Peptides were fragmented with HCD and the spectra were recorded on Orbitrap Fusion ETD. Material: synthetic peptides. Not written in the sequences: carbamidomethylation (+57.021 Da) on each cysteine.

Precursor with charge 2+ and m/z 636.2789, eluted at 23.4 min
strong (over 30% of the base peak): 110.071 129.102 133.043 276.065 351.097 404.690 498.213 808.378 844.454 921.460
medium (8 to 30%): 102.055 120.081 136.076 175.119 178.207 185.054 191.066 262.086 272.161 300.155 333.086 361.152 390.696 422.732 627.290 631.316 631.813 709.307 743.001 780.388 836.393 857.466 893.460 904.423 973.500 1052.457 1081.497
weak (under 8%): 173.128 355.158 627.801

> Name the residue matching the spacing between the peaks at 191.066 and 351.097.
A difference of 160.031 is observed; it matches cysteine (C) with carbamidomethylation, residue mass 160.031.

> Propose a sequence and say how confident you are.
NM[Oxidation]VHPNVICDG
Certainty: secure

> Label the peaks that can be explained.
191.066 y2, 351.097 y3, 262.086 b2, 361.152 b3, 498.213 b4, 709.307 b6, 355.158 b6(2+), 808.378 b7, 404.690 b7(2+), 921.460 b8, 1081.497 b9, 333.086 y3-H2O, 857.466 b8-CH4SO, 780.388 a7, 893.460 a8, 276.065 internal-CD, 110.071 imm(H), 133.043 imm(C(cam))